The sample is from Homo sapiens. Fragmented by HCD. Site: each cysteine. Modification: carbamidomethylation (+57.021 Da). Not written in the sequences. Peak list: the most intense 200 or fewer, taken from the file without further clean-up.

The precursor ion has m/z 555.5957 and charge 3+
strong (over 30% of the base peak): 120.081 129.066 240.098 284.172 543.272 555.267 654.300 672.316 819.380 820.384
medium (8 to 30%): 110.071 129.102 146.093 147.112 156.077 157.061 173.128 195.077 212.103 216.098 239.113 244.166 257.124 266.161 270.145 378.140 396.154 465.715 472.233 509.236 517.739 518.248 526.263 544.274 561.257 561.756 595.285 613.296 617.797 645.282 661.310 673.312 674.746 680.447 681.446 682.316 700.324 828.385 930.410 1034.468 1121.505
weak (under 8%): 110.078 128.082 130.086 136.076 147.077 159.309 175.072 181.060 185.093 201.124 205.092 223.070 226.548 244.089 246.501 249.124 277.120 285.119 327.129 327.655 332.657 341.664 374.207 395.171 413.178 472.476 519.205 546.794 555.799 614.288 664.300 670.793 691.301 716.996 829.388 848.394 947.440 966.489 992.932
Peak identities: 110.071 = imm H, 120.081 = imm F, 129.066 = int. AG, 129.102 = y1-H2O+, 130.086 = y1-NH3+, 147.077 = int. SS-CO, 147.112 = y1+, 157.061 = int. SS-H2O, 173.128 = int. SL-CO, 175.072 = int. SS, 201.124 = int. SL, 216.098 = int. QS, 239.113 = b2-H2O+, 240.098 = b2-NH3+, 249.124 = int. FE-CO, 257.124 = b2+, 266.161 = y2-H2O+, 277.120 = int. FE, 284.172 = y2+, 327.129 = b3-NH3+, 327.655 = y6-H2O++, 413.178 = b4-H2O+, 465.715 = y8-NH3++, 472.233 = y4+, 517.739 = y9++, 526.263 = b5-H2O+, 543.272 = y5+, 544.274 = y5+ isotope, 561.257 = y10++, 561.756 = y10++ isotope, 613.296 = b6-H2O+, 617.797 = y11++, 654.300 = y6-H2O+, 661.310 = y12++, 672.316 = y6+, 700.324 = b7-H2O+, 819.380 = y7+, 820.384 = y7+ isotope, 828.385 = b8-H2O+, 829.388 = b8-H2O+ isotope, 930.410 = y8-NH3+, 947.440 = y8+, 1034.468 = y9+, 1121.505 = y10+
Hits:
1. QQSSLSSQFEAGMHK | 99%
PTMs: none; Chemical formula: C69H109N21O25S; Calculated monoisotopic mass: 1663.7624 Da; Error: +1.7 ppm; Bond coverage: 12 of 14; Protein's organism: Homo sapiens